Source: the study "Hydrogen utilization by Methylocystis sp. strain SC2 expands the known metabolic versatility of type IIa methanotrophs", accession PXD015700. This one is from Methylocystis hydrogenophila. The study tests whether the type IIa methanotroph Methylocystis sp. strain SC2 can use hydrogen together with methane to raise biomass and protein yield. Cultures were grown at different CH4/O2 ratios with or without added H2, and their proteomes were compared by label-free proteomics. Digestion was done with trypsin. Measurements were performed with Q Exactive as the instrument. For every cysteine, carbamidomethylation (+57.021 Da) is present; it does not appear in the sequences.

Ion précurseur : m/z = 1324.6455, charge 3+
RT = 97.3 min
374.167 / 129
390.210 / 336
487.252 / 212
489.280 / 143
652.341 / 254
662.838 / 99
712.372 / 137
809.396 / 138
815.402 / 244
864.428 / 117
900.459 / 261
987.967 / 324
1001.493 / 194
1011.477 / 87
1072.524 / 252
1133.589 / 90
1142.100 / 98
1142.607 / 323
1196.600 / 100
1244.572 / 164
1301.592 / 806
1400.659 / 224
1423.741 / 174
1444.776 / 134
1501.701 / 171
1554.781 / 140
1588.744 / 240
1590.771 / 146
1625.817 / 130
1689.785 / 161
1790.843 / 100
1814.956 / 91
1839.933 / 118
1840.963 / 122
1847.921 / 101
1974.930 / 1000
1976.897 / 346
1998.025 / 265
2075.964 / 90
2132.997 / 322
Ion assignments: [(390.210, "y3 +SQR"), (489.280, "y4 +V"), (652.341, "y5 +Y"), (815.402, "y6 +Y"), (1001.493, "y7 +W"), (1072.524, "y8 +A"), (1244.572, "y10 +GD"), (1301.592, "y11 +G"), (1400.659, "y12 +V"), (1501.701, "y13 +T"), (1588.744, "y14 +S"), (1689.785, "y15 +T"), (1790.843, "y16 +T"), (1974.930, "y18 +PS"), (987.967, "y18^2"), (2075.964, "y19 +T"), (2132.997, "y20 +G"), (374.167, "b4"), (487.252, "b5 +I"), (900.459, "b9"), (1839.933, "b18"), (1998.025, "b20 +GT")]
Assignment: STGQIKPGMAAQQVM[+15.9949]T[-18.0106]VLGTPSTTSTVGGDAWYYVSQR (0.55) / STGQIKP[+15.9949]GMAAQQVMT[-18.0106]VLGTPSTTSTVGGDAWYYVSQR (0.15)
Precursor neutral mass: 3970.915 Da